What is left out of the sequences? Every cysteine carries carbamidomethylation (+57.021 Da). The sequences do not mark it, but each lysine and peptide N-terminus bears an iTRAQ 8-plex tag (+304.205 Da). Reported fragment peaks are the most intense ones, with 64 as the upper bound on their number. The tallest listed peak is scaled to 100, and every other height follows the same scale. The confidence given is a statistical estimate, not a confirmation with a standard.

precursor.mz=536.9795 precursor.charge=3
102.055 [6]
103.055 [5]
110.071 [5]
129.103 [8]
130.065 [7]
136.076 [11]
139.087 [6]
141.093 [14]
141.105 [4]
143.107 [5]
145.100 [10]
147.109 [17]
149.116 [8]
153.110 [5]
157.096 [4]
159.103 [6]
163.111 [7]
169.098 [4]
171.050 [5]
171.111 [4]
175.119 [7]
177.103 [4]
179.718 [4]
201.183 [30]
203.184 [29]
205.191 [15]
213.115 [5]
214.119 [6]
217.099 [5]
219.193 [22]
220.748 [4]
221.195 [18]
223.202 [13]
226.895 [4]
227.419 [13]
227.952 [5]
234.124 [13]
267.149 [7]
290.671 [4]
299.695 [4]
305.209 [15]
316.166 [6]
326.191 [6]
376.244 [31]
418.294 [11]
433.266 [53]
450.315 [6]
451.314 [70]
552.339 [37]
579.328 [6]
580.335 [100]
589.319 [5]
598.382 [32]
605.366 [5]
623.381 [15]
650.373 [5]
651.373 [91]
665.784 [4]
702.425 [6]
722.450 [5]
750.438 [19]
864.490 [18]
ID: AGFAVNFFK
Est. probability: 99%
Mods: only the fixed ones
Mass error: -7.4 ppm
Intensity explained: 56%
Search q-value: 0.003
Stretches of unproven order: none
Labelled peaks: 171.111 [internal AV] | 214.119 [internal VN] | 299.695 [y2^2] | 305.209 [intact tag] | 376.244 [b1] | 433.266 [b2] | 451.314 [y1] | 552.339 [a3] | 580.335 [b3] | 598.382 [y2] | 623.381 [a4] | 651.373 [b4] | 722.450 [a5] | 750.438 [b5] | 864.490 [b6]

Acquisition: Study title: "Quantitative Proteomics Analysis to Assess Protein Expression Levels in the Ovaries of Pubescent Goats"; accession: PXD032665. Species sampled: Capra hircus. Sample details: strain: Anhui white goat; material: ovary; itraq mix: prepubertal and pubertal ovaries. Digestion of the proteins employed trypsin. Instrument = Q Exactive HF.